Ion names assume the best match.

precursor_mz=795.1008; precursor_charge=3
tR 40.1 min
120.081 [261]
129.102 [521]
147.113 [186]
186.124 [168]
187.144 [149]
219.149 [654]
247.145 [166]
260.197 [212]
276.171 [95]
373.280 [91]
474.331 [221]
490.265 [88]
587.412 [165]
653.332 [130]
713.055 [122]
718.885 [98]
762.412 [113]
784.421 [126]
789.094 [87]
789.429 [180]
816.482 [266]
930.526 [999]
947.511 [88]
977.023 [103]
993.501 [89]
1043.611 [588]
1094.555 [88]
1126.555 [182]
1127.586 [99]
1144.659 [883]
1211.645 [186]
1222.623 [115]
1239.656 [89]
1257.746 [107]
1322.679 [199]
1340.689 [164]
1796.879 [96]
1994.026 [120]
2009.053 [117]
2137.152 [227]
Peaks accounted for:
147.113: y(1) +K
260.197: y(2) +L
373.280: y(3) +L
187.144: y(3)²⁺
474.331: y(4) +T
587.412: y(5) +I
816.482: y(7) +ND
930.526: y(8) +N
1043.611: y(9) +I
1144.659: y(10) +T
1257.746: y(11) +L
2009.053: y(17)
2137.152: y(18) +K
713.055: y(18)³⁺
247.145: b(2) +VF
762.412: b(6)
1126.555: b(9) +YNS
1340.689: b(11) +LT
1796.879: b(15)
129.102: y(1)-H2O
1222.623: b(10)-NH3
1322.679: b(11)-H2O
219.149: a(2)
789.094: prec-H2O³⁺
789.429: prec-NH3³⁺
276.171: int FK
120.081: imm F
Possible identities:
  VFKNSK(cm)YNSLTINNDITLLK, probability 55%
  VFK(cm)NSKYNSLTINNDITLLK, probability 20%
The doubt is over which residue is modified.

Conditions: Protease: trypsin. Note that fragmentation was by HCD.